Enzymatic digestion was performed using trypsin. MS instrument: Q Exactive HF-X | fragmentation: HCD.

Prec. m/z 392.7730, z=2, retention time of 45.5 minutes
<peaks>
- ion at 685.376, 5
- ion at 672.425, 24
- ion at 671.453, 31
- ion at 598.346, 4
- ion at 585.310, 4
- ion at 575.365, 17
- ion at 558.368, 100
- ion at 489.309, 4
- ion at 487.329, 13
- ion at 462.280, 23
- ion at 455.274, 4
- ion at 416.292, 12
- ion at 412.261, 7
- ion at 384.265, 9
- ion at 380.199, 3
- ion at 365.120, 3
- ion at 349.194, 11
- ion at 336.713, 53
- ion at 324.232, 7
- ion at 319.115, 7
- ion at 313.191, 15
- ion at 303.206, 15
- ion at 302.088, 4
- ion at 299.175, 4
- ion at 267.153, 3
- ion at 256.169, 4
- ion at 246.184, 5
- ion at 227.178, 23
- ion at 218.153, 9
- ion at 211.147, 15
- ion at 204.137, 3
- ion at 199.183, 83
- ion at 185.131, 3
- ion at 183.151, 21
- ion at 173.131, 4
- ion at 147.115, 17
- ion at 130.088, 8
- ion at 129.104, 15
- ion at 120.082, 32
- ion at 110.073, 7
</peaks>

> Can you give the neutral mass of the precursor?
It is 783.531 Da, since (m/z − 1.00728) × 2 gives that value.

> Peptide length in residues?
It contains 8 residues.

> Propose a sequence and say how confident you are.
LLAALGVK (prob. 99%)

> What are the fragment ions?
{"y_1-H2O": 129.104, "y_1-NH3": 130.088, "y_1": 147.115, "int LA": 185.131, "a_2": 199.183, "b_2": 227.178, "y_2": 246.184, "int LAA": 256.169, "y_3": 303.206, "int AALG": 313.191, "y_4": 416.292, "y_5": 487.329, "y_6": 558.368, "y_7": 671.453}

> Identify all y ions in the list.
y1, y2, y3, y4, y5, y6 and y7.

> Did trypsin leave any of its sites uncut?
None present.

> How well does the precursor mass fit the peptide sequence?
By calculation the m/z is 392.7682, which means an error of +12.2 ppm.